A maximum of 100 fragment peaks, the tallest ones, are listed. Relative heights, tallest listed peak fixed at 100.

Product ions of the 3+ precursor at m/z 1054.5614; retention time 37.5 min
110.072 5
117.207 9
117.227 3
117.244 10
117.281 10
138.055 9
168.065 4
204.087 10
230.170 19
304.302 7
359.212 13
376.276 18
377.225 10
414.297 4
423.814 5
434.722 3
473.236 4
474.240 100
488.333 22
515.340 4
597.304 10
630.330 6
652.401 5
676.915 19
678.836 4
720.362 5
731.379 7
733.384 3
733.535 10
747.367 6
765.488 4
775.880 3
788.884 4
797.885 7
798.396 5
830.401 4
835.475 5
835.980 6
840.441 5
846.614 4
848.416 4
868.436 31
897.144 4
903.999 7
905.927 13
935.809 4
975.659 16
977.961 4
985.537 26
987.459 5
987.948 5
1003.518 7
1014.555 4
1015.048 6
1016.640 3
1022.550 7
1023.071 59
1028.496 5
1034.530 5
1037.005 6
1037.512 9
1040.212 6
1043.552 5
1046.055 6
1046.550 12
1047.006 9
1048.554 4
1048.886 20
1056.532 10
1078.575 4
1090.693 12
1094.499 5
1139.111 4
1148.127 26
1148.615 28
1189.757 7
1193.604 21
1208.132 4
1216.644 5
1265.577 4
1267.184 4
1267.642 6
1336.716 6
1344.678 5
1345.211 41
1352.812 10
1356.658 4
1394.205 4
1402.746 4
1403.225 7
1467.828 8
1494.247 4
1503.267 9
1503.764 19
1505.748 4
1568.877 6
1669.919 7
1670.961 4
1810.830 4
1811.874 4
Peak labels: b7-NH3++ 474.24, y19++ 1345.21, y15++ 1148.13, y12++ 985.54, y4++ 488.33, p-NH3+++ 1048.89, y7++ 676.92, cleaved tag 230.17, y1 376.28, y4 975.66, b1 359.21, y5 1090.69, y7 1352.81, y2 733.54, y8 1467.83, y11++ 904.00, y6 1189.76, y10 1669.92, y9 1568.88, y10++ 13C 835.98, y19-NH3++ 1336.72, y10++ 835.48, y16++ 1216.64, y3++ 423.81, H immonium 110.07, y13-NH3++ 1034.53, b12-NH3++ 788.88, y17++ 1267.18, p-H2O+++ 1048.55, y15-H2O++ 1139.11, y3 846.61, y19+++ 897.14, y16-NH3++ 1208.13, b15-H2O++ 977.96
Assignment: (+229.16)-ENGVTHPIDYHTTDYVDEIK(+229.16)K(+229.16) [secure]
Modified residues: a TMT 6/10/11-plex tag on the N-terminus, a TMT 6/10/11-plex tag on K20 and a TMT 6/10/11-plex tag on K21 | Elemental formula: C133[13C]12H224N31[15N]3O44 | Mass error: -0.8 ppm | Bonds covered: 17 of 20 | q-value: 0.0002 | From protein: Synaptic vesicle membrane protein VAT-1 homolog (Vat1, Q3MIE4) | Organism: Rattus norvegicus

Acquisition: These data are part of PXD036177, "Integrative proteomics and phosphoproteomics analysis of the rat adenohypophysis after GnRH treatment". The analysed material came from Rattus norvegicus. The sample: material: adenohypophysis; multiplexed conditions: negative control and GnRH (gonadorelin) treated. Cleaved with trypsin. Instrument: Q Exactive HF; fragmentation: HCD.